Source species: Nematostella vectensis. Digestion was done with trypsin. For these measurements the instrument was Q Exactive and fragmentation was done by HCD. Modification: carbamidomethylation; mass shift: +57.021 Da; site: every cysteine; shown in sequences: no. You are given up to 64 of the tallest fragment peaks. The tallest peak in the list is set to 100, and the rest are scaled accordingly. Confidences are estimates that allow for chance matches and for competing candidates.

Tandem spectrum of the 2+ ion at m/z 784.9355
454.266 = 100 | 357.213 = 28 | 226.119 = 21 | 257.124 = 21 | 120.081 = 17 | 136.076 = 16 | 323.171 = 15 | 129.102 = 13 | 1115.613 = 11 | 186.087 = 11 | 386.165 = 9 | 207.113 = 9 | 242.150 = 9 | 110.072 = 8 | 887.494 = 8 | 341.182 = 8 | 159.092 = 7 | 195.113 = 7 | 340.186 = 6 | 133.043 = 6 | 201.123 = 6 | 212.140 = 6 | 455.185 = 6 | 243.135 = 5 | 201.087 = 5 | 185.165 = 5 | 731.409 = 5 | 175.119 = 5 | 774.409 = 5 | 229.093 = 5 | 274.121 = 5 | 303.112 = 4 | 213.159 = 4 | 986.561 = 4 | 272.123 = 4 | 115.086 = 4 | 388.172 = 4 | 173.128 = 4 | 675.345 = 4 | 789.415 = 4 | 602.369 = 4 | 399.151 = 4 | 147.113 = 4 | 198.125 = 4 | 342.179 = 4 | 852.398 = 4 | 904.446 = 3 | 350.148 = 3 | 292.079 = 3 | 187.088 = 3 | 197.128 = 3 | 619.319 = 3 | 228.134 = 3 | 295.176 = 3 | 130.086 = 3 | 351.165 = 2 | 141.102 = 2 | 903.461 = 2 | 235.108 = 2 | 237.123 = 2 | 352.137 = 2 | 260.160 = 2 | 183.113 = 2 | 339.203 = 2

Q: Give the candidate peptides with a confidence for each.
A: VINKFEGVVEPPQI
Match probability: 0.99
Other possibilities: n/a

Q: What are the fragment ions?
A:
454.266 → y4
357.213 → y3
226.119 → internal-PQ
120.081 → F immonium
323.171 → internal-PPQ
1115.613 → b10
242.150 → y2-H2O
887.494 → b8
195.113 → internal-PP
340.186 → y3-NH3
243.135 → y2-NH3
185.165 → a2
731.409 → b6
213.159 → b2
986.561 → b9
602.369 → b5
198.125 → internal-PQ-CO
228.134 → internal-IN
260.160 → y2
339.203 → y3-H2O